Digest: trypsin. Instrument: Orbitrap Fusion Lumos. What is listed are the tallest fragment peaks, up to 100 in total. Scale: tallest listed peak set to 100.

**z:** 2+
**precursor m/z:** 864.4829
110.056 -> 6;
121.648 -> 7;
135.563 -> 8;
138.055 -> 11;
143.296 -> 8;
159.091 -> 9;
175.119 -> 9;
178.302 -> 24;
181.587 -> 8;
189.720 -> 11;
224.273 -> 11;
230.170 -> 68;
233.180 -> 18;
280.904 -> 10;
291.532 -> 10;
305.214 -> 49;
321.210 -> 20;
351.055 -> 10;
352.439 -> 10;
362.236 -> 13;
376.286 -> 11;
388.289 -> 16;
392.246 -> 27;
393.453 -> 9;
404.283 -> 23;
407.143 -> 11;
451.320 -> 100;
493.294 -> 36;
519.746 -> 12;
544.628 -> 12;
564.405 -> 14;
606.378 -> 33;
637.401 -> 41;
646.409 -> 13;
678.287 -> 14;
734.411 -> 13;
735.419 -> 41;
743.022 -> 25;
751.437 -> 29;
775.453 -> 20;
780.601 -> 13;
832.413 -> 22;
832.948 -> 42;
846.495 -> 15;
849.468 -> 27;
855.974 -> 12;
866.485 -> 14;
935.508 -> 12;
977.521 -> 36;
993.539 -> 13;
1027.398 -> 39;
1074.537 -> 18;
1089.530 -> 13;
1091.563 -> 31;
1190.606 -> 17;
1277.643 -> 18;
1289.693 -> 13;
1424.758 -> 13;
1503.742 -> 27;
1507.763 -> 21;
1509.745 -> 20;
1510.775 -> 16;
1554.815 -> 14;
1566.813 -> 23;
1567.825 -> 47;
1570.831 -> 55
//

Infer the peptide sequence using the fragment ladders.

Precursor m/z 864.4829 at 2+ works out to 1726.951 Da neutral mass.

y series (read from the C-terminus; start 19.018, water plus a proton):
y1 451.320: +432.302 = K(+304.21)
y2 637.401: +186.081 = W
y3 751.437: +114.036 = N
y5 993.539: +242.102 = a gap, perhaps N + Q
Delta (MH+ - last y): 734.42 = a stretch of undetermined residues

Start at 1.007 (a proton) and follow the b series from the N-terminus:
b1 392.246: +391.239 = S with the terminal +304.21
b2 493.294: +101.048 = T
b3 606.378: +113.084 = L/I
b4 735.419: +129.041 = E
b5 849.468: +114.049 = N
b6 977.521: +128.053 = Q
b7 1091.563: +114.042 = N
b8 1277.643: +186.080 = W
Step from the final b ion to the whole peptide (MH+ - H2O): 432.30 = K(+304.21)

The match is [TMTpro]-STLENQNWK[TMTpro] (calculated mass 1726.950 Da). Caveat: nothing in these steps tells L from I.

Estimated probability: 0.99
Peak labels: y1 (451.320), y2 (637.401), y3 (751.437), y5 (993.539), b1 (392.246), b2 (493.294), b3 (606.378), b4 (735.419), b5 (849.468), b6 (977.521), b7 (1091.563), b8 (1277.643), y3-NH3 (734.411), b7-NH3 (1074.537), p-NH3^2 (855.974), imm(W) (159.091), tag ion (305.214)